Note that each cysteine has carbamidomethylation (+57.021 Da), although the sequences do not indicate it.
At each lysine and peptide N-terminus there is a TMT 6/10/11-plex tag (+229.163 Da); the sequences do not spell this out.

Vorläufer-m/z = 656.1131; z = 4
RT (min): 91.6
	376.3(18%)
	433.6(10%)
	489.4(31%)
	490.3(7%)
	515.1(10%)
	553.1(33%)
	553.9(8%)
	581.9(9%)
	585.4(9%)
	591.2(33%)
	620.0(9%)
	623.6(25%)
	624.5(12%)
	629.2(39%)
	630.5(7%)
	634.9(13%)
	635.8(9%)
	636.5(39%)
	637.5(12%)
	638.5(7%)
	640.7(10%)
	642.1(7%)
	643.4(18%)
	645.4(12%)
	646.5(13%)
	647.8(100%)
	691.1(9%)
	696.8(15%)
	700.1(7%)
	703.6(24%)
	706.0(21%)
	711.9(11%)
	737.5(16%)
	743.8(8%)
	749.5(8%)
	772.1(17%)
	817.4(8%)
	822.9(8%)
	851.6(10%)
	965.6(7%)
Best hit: DKYPLSENHNNNTFLK
Reliability: firm
Modifications: only the fixed ones | Monoisotopic mass: 2620.4218 Da | Precursor mass error: +0.6 ppm | Protein: Uncharacterized protein KIAA1671 (KIAA1671, Q9BY89) | Precursor neutral mass: 2620.423 Da | Residues whose order the peaks leave open: D1-Y3, P4-S6
Labelled peaks: [(376.3, "y(1)"), (433.6, "b(3)^2"), (489.4, "y(2)"), (490.3, "y(2) isotope"), (553.1, "b(10)^3"), (581.9, "b(6)^2"), (591.2, "b(11)^3"), (629.2, "b(12)^3"), (636.5, "y(3)"), (637.5, "y(3) isotope"), (646.5, "b(7)^2"), (703.6, "b(8)^2"), (737.5, "y(4)"), (772.1, "b(9)^2"), (851.6, "y(5)"), (965.6, "y(6)")]

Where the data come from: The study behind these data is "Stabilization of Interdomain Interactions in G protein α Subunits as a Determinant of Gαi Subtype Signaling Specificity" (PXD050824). The sample is from Homo sapiens. On-bead tryptic digestion of proximity-labeled proteins, TMT 11-plex labeling, high-pH reversed-phase fractionation into eight fractions; nanoLC C18 50 cm, Orbitrap Fusion with multinotch SPS-MS3 quantitation. Proteolytic enzyme: trypsin. Fragmentation: CID; instrument: Orbitrap Fusion. Expect fragment mass errors of up to 0.5 m/z.